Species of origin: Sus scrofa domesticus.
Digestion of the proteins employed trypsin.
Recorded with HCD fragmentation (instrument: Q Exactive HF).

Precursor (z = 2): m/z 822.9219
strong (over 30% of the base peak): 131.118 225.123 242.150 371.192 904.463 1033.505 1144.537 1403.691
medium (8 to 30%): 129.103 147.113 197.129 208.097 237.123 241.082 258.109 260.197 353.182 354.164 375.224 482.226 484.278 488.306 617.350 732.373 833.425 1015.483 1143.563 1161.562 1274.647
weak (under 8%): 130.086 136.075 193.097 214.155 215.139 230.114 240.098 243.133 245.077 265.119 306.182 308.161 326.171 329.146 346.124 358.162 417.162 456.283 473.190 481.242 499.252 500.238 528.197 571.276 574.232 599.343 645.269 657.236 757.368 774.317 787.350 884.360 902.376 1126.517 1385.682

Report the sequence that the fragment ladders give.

The precursor appears at m/z 822.9219 with charge 2+; its neutral mass is 1643.829 Da.

The y series is read from the C-terminus and starts from water plus a proton (19.018):
y1 147.113: +128.095 = K
y2 260.197: +113.084 = L/I
y3 375.224: +115.027 = D
y4 488.306: +113.082 = L/I
y5 617.350: +129.044 = E
y6 732.373: +115.023 = D
y7 833.425: +101.052 = T
y8 904.463: +71.038 = A
y9 1033.505: +129.042 = E
y10 1161.562: +128.057 = Q
y11 1274.647: +113.085 = L/I
y12 1403.691: +129.044 = E
From the final y ion to the whole peptide (MH+): 241.15 = a gap, perhaps L/I + Q

Here is the b series, read from the N-terminus and starting from a proton (1.007):
b2 242.150: +241.143 = a gap, perhaps L/I + Q
b3 371.192: +129.042 = E
b4 484.278: +113.086 = L/I

Reading, N- to C-terminus: <gap 241.143>ELQEATDELDLK (unresolved stretches are given as masses). Each L may be isoleucine.

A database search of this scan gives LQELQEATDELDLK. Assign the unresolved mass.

LQ accounts for the 241.143 gap (calc. 241.143).
The peptide's calculated mass is 1643.825 Da.

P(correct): 99%
Annotated peaks: {"y1": 147.113, "y2": 260.197, "y3": 375.224, "y4": 488.306, "y5": 617.350, "y6": 732.373, "y7": 833.425, "y8": 904.463, "y9": 1033.505, "y10": 1161.562, "y11": 1274.647, "y12": 1403.691, "b2": 242.150, "b3": 371.192, "b4": 484.278, "y1-H2O": 129.103, "y1-NH3": 130.086, "y5-H2O": 599.343, "y10-H2O": 1143.563, "y10-NH3": 1144.537, "y12-H2O": 1385.682, "y13-H2O 2+": 757.368, "b2-NH3": 225.123, "b3-H2O": 353.182, "b3-NH3": 354.164, "a2": 214.155, "a4": 456.283, "internal EL-CO": 215.139, "internal QE-CO": 230.114, "internal QE-H2O": 240.098, "internal EL": 243.133, "internal DE": 245.077, "internal QE": 258.109, "internal QEA": 329.146, "internal TDE": 346.124, "internal DEL": 358.162, "internal EATD": 417.162, "internal DELD": 473.190, "internal QELQ": 499.252, "internal ELQE": 500.238}